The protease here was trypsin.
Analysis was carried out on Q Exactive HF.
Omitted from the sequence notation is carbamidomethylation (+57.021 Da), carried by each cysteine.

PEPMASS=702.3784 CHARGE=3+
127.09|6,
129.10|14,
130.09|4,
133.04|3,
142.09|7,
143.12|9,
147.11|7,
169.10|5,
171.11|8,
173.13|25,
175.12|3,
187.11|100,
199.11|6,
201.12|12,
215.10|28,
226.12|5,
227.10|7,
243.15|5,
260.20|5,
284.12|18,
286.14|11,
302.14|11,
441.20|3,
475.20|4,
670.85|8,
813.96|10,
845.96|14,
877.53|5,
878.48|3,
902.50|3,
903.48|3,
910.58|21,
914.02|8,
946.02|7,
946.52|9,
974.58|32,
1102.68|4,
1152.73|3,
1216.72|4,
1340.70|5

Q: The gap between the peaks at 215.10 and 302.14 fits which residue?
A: The difference is 87.04, which corresponds to serine (S), residue mass 87.03.

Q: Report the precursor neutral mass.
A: Mass (neutral) 2104.113 Da, computed as (m/z − 1.00728) × 3.

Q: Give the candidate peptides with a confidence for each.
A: DVSLGGCSLNKPPFLM(ox)LLK
Probability: 0.99

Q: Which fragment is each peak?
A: 147.11: y1 +K | 260.20: y2 +L | 877.53: y7 | 974.58: y8 +P | 1102.68: y9 +K | 1216.72: y10 +N | 845.96: y15²⁺ | 902.50: y16²⁺ +L | 946.02: y17²⁺ +S | 215.10: b2 +DV | 302.14: b3 +S | 129.10: y1-H2O | 130.09: y1-NH3 | 910.58: y8-CH4SO | 813.96: y15-CH4SO²⁺ | 914.02: y17-CH4SO²⁺ | 284.12: b3-H2O | 187.11: a2 | 143.12: internal-LG-CO | 171.11: internal-LG | 173.13: internal-SL-CO | 201.12: internal-SL | 243.15: internal-NK | 475.20: internal-CSLN | 133.04: immonium C(cam) | 946.52: y17²⁺+i

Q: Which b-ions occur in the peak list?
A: b2 and b3.